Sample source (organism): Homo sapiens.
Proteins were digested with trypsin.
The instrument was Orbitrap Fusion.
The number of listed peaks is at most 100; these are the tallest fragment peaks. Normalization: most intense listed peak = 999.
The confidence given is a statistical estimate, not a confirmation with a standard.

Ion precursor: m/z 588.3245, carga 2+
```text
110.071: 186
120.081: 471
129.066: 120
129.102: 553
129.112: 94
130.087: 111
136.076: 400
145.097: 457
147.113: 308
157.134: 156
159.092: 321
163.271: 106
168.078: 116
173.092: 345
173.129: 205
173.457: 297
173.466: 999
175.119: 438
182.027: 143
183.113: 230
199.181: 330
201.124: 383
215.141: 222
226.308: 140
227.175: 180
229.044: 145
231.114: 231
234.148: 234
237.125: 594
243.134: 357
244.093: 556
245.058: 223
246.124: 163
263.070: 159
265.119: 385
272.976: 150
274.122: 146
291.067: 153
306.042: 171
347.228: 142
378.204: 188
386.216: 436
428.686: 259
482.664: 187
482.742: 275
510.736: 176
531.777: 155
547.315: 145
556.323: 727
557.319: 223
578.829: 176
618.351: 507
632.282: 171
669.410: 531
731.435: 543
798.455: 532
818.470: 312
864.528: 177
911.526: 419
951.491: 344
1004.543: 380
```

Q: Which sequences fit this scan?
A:
  TYIELGLPGGR, 99%

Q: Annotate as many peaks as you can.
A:
- 136.08: Y immonium
- 175.12: y1
- 237.13: a2
- 265.12: b2
- 378.20: b3
- 386.22: y4
- 556.32: y6
- 669.41: y7
- 798.46: y8
- 911.53: y9

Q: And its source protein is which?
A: Protein FAM135A (FAM135A, Q9P2D6), residues 1269 to 1279.

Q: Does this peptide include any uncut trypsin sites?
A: No missed sites.